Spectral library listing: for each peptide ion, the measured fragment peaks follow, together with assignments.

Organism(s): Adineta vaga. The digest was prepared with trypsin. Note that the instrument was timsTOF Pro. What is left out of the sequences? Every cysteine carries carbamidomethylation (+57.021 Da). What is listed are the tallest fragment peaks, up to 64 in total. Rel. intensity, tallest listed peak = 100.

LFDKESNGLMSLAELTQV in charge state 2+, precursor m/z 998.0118
Mz 228.134, ab 17, ann y2-H2O;
Mz 229.119, ab 21, ann y2-NH3;
Mz 230.114, ab 22, ann internal TQ;
Mz 246.144, ab 16, ann y2;
Mz 330.166, ab 33, ann y3-NH3;
Mz 347.192, ab 64, ann y3;
Mz 401.203, ab 21, ann internal SLAE;
Mz 442.266, ab 14, ann y4-H2O;
Mz 460.277, ab 34, ann y4;
Mz 504.282, ab 18, ann b4;
Mz 543.278, ab 28;
Mz 571.309, ab 18, ann y5-H2O;
Mz 589.314, ab 71, ann y5;
Mz 590.326, ab 25;
Mz 597.323, ab 20;
Mz 602.790, ab 16, ann b11-H2O(2+);
Mz 603.288, ab 19, ann b11-NH3(2+);
Mz 605.345, ab 17;
Mz 615.333, ab 29;
Mz 633.325, ab 37, ann b5;
Mz 642.344, ab 21, ann y6-H2O;
Mz 645.333, ab 16;
Mz 659.831, ab 16;
Mz 660.352, ab 100, ann y6;
Mz 694.847, ab 14, ann b13-H2O(2+);
Mz 695.341, ab 16, ann b13-NH3(2+);
Mz 702.352, ab 17, ann b6-H2O;
Mz 703.851, ab 41, ann b13(2+);
Mz 720.354, ab 39, ann b6;
Mz 725.383, ab 17;
Mz 743.396, ab 14;
Mz 746.363, ab 15;
Mz 754.875, ab 18;
Mz 759.368, ab 16, ann b14-H2O(2+);
Mz 759.873, ab 36;
Mz 760.364, ab 18;
Mz 768.377, ab 60, ann b14(2+);
Mz 773.439, ab 25, ann y7;
Mz 810.909, ab 21;
Mz 825.418, ab 27;
Mz 834.401, ab 40, ann b7;
Mz 860.473, ab 49, ann y8;
Mz 866.434, ab 53, ann b16-H2O(2+);
Mz 874.437, ab 17;
Mz 875.440, ab 54, ann b16(2+);
Mz 883.956, ab 14;
Mz 891.423, ab 31, ann b8;
Mz 930.463, ab 38, ann b17-H2O(2+);
Mz 930.964, ab 51, ann b17-NH3(2+);
Mz 939.471, ab 28, ann b17(2+);
Mz 949.475, ab 15;
Mz 981.500, ab 20;
Mz 987.481, ab 18, ann b9-NH3;
Mz 989.004, ab 43, ann prec-H2O(2+);
Mz 989.501, ab 57, ann prec-NH3(2+);
Mz 993.519, ab 14;
Mz 1004.505, ab 46, ann b9;
Mz 1005.507, ab 49, ann b9 M+1;
Mz 1135.546, ab 49, ann b10;
Mz 1136.549, ab 52, ann b10 M+1;
Mz 1222.574, ab 24, ann b11;
Mz 1335.666, ab 21, ann b12;
Mz 1406.694, ab 20, ann b13;
Mz 1535.742, ab 16, ann b14
Match probability: 0.99

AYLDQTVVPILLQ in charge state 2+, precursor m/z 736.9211
Mz 260.159, ab 20, ann y2;
Mz 286.141, ab 6;
Mz 292.095, ab 6;
Mz 324.228, ab 18, ann internal PIL;
Mz 328.132, ab 8;
Mz 334.179, ab 14;
Mz 372.239, ab 6;
Mz 373.244, ab 10, ann y3;
Mz 409.321, ab 9;
Mz 426.198, ab 8;
Mz 428.251, ab 15, ann internal QTVV;
Mz 437.313, ab 22, ann internal PILL;
Mz 440.216, ab 10;
Mz 447.263, ab 9;
Mz 463.220, ab 9, ann b4;
Mz 494.755, ab 8;
Mz 520.237, ab 9, ann internal YLDQ;
Mz 529.793, ab 7;
Mz 536.380, ab 8;
Mz 539.281, ab 6;
Mz 543.280, ab 9;
Mz 546.327, ab 8;
Mz 562.291, ab 9;
Mz 563.290, ab 10;
Mz 583.381, ab 100, ann y5;
Mz 591.276, ab 7, ann b5;
Mz 597.304, ab 6;
Mz 628.327, ab 8;
Mz 639.331, ab 7;
Mz 657.327, ab 7;
Mz 661.270, ab 9;
Mz 674.315, ab 14, ann b6-H2O;
Mz 674.344, ab 11;
Mz 676.317, ab 6;
Mz 682.450, ab 42, ann y6;
Mz 690.346, ab 8;
Mz 692.325, ab 22, ann b6;
Mz 702.343, ab 11;
Mz 709.392, ab 8;
Mz 714.321, ab 7;
Mz 720.357, ab 14;
Mz 753.414, ab 6;
Mz 756.359, ab 6;
Mz 759.374, ab 11;
Mz 760.359, ab 8;
Mz 764.399, ab 7;
Mz 773.386, ab 54, ann b7-H2O;
Mz 774.354, ab 6;
Mz 775.375, ab 26;
Mz 777.367, ab 6;
Mz 779.423, ab 9;
Mz 791.394, ab 55, ann b7;
Mz 792.427, ab 6;
Mz 846.433, ab 7;
Mz 856.421, ab 8;
Mz 862.472, ab 12, ann a8;
Mz 872.454, ab 26, ann b8-H2O;
Mz 873.451, ab 32;
Mz 890.460, ab 44, ann b8;
Mz 891.388, ab 6;
Mz 987.514, ab 14, ann b9;
Mz 1100.598, ab 14, ann b10;
Mz 1196.668, ab 7;
Mz 1214.679, ab 9
Match probability: 0.99

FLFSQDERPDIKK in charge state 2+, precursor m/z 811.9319
Mz 233.165, ab 33, ann a2;
Mz 234.164, ab 15;
Mz 259.183, ab 19;
Mz 261.146, ab 18;
Mz 261.162, ab 19, ann b2;
Mz 262.160, ab 21;
Mz 275.205, ab 15, ann y2;
Mz 358.192, ab 14;
Mz 363.205, ab 16;
Mz 379.212, ab 16;
Mz 388.291, ab 41, ann y3;
Mz 389.301, ab 29;
Mz 393.136, ab 13;
Mz 403.187, ab 18;
Mz 458.240, ab 17;
Mz 545.257, ab 13;
Mz 565.191, ab 13;
Mz 571.346, ab 14;
Mz 600.317, ab 15;
Mz 600.373, ab 41, ann y5;
Mz 608.323, ab 21, ann y10(2+);
Mz 608.804, ab 17;
Mz 609.315, ab 27;
Mz 619.288, ab 23;
Mz 623.325, ab 20, ann b5;
Mz 660.837, ab 15;
Mz 664.342, ab 16;
Mz 672.849, ab 20, ann y11-H2O(2+);
Mz 675.820, ab 13;
Mz 681.853, ab 100, ann y11(2+);
Mz 682.868, ab 13;
Mz 699.301, ab 19;
Mz 723.422, ab 19;
Mz 725.066, ab 13;
Mz 726.875, ab 20;
Mz 738.348, ab 30, ann b6;
Mz 738.881, ab 21, ann b12(2+);
Mz 738.900, ab 17;
Mz 739.376, ab 27, ann b12(2+) M+1;
Mz 739.392, ab 19;
Mz 747.883, ab 39;
Mz 748.380, ab 52;
Mz 760.876, ab 18;
Mz 802.925, ab 59, ann prec-H2O(2+);
Mz 813.905, ab 27;
Mz 854.440, ab 16;
Mz 883.423, ab 18;
Mz 885.515, ab 38, ann y7;
Mz 941.433, ab 13;
Mz 975.405, ab 16;
Mz 997.410, ab 13;
Mz 1023.495, ab 17, ann b8;
Mz 1069.527, ab 15;
Mz 1071.541, ab 16;
Mz 1113.622, ab 23;
Mz 1215.651, ab 30, ann y10;
Mz 1236.559, ab 14;
Mz 1236.584, ab 18;
Mz 1237.579, ab 22;
Mz 1327.688, ab 14;
Mz 1348.650, ab 13, ann b11;
Mz 1363.714, ab 18;
Mz 1365.710, ab 15;
Mz 1366.707, ab 15
Match probability: 0.99